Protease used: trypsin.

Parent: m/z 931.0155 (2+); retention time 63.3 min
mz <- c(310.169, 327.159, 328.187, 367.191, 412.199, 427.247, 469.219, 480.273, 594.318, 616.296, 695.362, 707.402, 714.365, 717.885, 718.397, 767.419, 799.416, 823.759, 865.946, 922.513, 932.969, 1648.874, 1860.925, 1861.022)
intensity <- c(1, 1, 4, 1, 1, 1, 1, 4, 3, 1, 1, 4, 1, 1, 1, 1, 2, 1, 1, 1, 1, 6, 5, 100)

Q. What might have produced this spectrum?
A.
1. VIDVKEDEIILNIGYK | 99%

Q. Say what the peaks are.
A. y2 = 310.169 | b3 = 328.187 | y3 = 367.191 | b4 = 427.247 | y4 = 480.273 | y5 = 594.318 | y6 = 707.402 | y12(2+) = 717.885 | y13(2+) = 767.419 | b7 = 799.416 | p-17(2+) = 922.513 | y14 = 1648.874

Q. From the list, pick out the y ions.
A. y2, y3, y4, y5, y6, y12, y13 and y14.

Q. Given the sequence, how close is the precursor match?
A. Theoretical m/z 931.0195; mass error -4.3 ppm.

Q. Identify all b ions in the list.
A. b3, b4 and b7.

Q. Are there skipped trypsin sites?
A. Yes; the enzyme missed 1, after K5.